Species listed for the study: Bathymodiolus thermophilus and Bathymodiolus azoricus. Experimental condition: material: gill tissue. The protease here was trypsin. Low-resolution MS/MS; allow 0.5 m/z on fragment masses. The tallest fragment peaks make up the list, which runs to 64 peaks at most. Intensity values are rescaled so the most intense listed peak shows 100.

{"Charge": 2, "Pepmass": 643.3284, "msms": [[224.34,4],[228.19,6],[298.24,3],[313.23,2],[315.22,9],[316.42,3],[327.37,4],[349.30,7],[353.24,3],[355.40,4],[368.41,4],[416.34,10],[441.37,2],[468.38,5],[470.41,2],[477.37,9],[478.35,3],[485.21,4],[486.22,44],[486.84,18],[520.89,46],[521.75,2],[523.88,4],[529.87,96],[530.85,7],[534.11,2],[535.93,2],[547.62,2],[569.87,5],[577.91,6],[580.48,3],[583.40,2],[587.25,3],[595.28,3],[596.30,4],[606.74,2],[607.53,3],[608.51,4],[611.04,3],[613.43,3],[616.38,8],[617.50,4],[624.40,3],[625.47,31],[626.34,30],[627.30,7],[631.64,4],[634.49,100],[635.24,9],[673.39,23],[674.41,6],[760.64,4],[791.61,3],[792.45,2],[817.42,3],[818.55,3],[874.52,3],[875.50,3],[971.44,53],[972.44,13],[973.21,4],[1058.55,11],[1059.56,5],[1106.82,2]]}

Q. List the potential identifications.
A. INSPGGSPVQSSR
Confidence in the match: good, 95%

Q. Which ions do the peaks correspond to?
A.
  228.19 b2
  298.24 b3-NH3
  315.22 b3
  349.30 y3
  441.37 a5
  477.37 y4
  478.35 y4 isotope
  486.22 y10 2+
  520.89 y11-H2O 2+
  529.87 y11 2+
  595.28 b7-H2O
  596.30 b7-NH3
  613.43 b7
  634.49 precursor-H2O 2+
  673.39 y6
  674.41 y6 isotope
  817.42 y8
  874.52 y9
  971.44 y10
  972.44 y10 isotope
  1058.55 y11
  1059.56 y11 isotope

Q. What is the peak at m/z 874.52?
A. Peak at m/z 874.52, assigned y9: the last 9 residues (GGSPVQSSR), charge 1+.

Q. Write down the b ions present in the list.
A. b2, b3 and b7.

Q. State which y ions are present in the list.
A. y3, y4, y6, y8, y9, y10 and y11.